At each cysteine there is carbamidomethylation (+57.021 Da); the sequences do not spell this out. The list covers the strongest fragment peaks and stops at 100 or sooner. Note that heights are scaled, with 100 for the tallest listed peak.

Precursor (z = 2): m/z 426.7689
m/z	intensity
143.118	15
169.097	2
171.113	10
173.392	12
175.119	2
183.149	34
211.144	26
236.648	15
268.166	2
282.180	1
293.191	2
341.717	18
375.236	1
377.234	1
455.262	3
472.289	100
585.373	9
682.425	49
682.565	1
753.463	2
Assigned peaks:
175.119: y1 +R
375.236: y3 +LS
472.289: y4 +P
236.648: y4²⁺
585.373: y5 +L
293.191: y5²⁺
682.425: y6 +P
341.717: y6²⁺
753.463: y7 +A
377.234: y7²⁺
171.113: b2 +VA
268.166: b3 +P
455.262: y4-NH3
143.118: a2
169.097: int AP
183.149: int PL-CO
211.144: int PL
282.180: int APL
Ranking:
1. VAPLPLSR 99%
Mods: none | Elemental formula: C39H69N11O10 | Calculated monoisotopic mass: 851.5229 Da | Precursor error: +0.4 ppm | Protein match: Aspartate--tRNA(Asp/Asn) ligase (aspS, A0A0D8FR63) | Residues: 326-333

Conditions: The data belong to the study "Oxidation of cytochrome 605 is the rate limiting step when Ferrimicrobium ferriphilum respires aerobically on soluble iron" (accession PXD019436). Organism(s): Ferrimicrobium acidiphilum DSM 19497. The sample: run type: fraction series; strain: DSM 19497; material: cells; fraction: basic reverse phase fraction 10. Proteolysis was carried out with trypsin. Fragmentation by HCD; spectra measured on Orbitrap Fusion.